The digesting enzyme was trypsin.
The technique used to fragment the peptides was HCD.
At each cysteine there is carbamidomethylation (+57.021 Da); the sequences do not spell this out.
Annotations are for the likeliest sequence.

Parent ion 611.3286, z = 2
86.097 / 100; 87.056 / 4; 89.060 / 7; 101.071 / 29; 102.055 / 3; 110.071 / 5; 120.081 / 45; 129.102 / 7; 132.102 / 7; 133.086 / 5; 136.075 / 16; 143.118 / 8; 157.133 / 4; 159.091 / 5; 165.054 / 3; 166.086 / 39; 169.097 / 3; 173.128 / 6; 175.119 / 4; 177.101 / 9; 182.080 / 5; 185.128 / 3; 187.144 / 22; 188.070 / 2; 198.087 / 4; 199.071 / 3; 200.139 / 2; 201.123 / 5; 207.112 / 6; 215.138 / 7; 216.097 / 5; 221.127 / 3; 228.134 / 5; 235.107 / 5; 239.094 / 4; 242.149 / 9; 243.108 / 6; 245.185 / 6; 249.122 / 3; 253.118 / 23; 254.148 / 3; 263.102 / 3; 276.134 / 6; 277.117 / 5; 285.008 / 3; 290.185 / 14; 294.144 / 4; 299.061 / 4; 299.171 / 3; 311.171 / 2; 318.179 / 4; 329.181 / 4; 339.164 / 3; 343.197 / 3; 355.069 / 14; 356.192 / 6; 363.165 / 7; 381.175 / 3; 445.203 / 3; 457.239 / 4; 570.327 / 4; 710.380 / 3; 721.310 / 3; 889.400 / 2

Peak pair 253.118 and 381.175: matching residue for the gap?
That is a gap of 128.057, so it matches glutamine (Q) (residue mass 128.059).

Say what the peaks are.
immonium L/I at 86.097, immonium N at 87.056, immonium Q at 101.071, immonium F at 120.081, internal LA-CO at 157.133, y1 at 166.086, internal SI-CO at 173.128, internal LA at 185.128, a2 at 187.144, internal QS-H2O at 198.087, internal NL-CO at 200.139, internal SI at 201.123, b2 at 215.138, internal QS at 216.097, internal NL at 228.134, y2-H2O at 235.107, internal IQ at 242.149, internal QN at 243.108, y2 at 253.118, internal NLA at 299.171, internal SIQ-H2O at 311.171, internal SIQ at 329.181, b3 at 343.197, internal IQN at 356.192, y3-H2O at 363.165, y3 at 381.175, b4 at 457.239, b5 at 570.327, b7-H2O at 710.380

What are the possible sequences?
TIQNLASIQSF
Chance of being right: 0.99
Runners-up: none

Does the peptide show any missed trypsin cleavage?
Count: 0.